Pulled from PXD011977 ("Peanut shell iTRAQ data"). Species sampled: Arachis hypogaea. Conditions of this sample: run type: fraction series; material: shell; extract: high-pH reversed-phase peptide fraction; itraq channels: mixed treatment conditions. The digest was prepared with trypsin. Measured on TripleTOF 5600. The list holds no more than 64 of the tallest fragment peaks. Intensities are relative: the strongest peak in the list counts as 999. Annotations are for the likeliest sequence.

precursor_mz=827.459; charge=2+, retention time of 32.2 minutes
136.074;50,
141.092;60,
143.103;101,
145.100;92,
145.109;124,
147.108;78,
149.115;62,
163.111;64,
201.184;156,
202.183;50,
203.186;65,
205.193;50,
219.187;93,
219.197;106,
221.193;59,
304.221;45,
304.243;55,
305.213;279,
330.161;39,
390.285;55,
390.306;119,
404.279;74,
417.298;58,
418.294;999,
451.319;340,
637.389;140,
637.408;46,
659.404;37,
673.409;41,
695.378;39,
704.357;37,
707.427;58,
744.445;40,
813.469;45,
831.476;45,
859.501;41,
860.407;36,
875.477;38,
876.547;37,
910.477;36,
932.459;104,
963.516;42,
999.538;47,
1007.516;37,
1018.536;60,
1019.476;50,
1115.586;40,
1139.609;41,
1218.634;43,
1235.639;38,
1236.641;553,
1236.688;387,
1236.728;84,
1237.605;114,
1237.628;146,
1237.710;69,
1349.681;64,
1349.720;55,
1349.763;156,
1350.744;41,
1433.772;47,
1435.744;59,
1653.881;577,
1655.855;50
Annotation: y1 at 451.32; y2 at 637.39; y4 at 910.48; y7 at 1139.61; y8 at 1236.69; b1 at 418.29; b4 at 673.41; b5 at 744.45; b6 at 831.48; y5-H2O at 963.52; y8-H2O at 1218.63; b6-H2O at 813.47; b7-H2O at 999.54; a1 at 390.31; intact tag at 305.21
Sequence: [+304.2054]-LPSAASWWK[+304.2054] (confident)
Calculated monoisotopic mass: 1652.9500 Da
Explained intensity: 38%
Cleavages seen: 7 of 8
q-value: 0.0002
Observed mass: 1652.903 Da
Stretches of unproven order: S3-A4